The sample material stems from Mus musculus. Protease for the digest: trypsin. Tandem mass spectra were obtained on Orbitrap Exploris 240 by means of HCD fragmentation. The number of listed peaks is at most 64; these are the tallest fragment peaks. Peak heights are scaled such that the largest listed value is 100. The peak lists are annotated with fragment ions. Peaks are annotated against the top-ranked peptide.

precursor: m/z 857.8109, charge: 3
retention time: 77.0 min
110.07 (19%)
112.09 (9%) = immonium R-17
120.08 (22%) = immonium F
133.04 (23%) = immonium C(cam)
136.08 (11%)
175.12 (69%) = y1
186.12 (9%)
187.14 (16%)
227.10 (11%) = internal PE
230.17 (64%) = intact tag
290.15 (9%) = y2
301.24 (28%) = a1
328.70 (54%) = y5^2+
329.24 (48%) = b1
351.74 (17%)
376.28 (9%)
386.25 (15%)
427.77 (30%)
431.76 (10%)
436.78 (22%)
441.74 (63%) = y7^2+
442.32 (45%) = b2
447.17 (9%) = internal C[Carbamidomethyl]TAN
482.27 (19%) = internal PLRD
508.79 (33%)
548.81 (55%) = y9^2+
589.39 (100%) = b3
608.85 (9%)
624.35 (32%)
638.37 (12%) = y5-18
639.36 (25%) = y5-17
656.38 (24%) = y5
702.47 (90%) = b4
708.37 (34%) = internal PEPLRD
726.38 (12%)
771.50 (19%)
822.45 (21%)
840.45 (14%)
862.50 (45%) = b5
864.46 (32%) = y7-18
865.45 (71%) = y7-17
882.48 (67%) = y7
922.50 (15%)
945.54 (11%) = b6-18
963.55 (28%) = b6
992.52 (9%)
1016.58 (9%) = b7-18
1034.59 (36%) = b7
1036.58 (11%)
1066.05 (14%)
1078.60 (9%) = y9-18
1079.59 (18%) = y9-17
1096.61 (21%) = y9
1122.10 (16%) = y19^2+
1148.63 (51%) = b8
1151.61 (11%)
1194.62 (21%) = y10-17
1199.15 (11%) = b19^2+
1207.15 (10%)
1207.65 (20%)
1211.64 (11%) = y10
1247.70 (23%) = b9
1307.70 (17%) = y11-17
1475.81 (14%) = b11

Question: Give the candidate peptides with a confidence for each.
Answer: [TMT6plex]-VLFIC[Carbamidomethyl]TANVIDTIPEPLRDR
Probability correct: 99%
Competing matches: none

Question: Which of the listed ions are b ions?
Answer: b1, b2, b3, b4, b5, b6, b7, b8, b9, b11 and b19.

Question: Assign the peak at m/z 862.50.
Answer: m/z 862.50 is assigned as b5, that is, the first 5 residues (VLFIC), charge 1+.

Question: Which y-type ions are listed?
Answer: y1, y2, y5, y7, y9, y10 and y19.

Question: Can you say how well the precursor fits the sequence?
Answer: Using the theoretical m/z of 857.8104, one obtains an error of +0.6 ppm.